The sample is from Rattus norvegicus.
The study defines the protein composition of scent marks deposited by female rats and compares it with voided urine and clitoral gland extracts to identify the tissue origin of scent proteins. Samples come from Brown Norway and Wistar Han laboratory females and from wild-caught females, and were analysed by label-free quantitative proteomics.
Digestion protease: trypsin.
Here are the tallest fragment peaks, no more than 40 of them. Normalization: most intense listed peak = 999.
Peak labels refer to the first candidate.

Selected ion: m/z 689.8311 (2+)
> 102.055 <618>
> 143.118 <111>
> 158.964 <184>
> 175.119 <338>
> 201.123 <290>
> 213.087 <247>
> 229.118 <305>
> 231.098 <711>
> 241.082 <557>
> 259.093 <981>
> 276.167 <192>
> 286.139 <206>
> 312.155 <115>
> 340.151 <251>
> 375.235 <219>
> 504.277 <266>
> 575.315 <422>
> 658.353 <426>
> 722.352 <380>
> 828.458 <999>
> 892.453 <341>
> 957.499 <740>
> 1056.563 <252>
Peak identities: 175.119 is y1+ +R; 276.167 is y2+ +T; 375.235 is y3+ +V; 504.277 is y4+ +E; 575.315 is y5+ +A; 722.352 is y6+ +M(+15.99); 892.453 is y8+ +GI; 259.093 is b2+ +EE; 658.353 is y6-CH4SO+; 828.458 is y8-CH4SO+; 957.499 is y9-CH4SO+; 1056.563 is y10-CH4SO+; 241.082 is b2-H2O+; 340.151 is b3-H2O+; 102.055 is a1+; 231.098 is a2+; 201.123 is internal VT; 229.118 is internal EV; 286.139 is internal VEG
What it could be:
  EEVEGIM(+15.99)AEVTR | confident
Calculated mass: 1377.6446 Da; Mass error: +2.2 ppm; Measured neutral mass: 1377.648 Da; Stretches of unproven order: V3-E4, G5-I6